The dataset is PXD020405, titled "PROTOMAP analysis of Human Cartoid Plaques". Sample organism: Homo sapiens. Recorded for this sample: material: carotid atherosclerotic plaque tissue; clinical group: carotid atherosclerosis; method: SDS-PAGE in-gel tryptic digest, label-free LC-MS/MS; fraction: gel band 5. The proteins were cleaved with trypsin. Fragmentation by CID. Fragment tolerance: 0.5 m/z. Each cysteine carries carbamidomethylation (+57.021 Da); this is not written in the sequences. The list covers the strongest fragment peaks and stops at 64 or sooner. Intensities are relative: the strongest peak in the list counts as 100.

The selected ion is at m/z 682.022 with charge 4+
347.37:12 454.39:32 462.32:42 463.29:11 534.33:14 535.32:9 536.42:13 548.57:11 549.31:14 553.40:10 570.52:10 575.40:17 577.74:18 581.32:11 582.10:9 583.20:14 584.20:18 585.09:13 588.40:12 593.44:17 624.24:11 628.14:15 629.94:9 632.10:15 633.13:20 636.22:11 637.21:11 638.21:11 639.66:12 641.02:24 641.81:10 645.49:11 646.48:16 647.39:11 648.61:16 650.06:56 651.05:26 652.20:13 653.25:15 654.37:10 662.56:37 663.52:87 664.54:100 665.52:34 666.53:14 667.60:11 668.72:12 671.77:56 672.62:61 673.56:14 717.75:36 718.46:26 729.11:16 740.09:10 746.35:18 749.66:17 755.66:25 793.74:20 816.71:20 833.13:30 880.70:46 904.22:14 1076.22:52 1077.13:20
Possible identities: unidentified
Observed mass: 2724.059 Da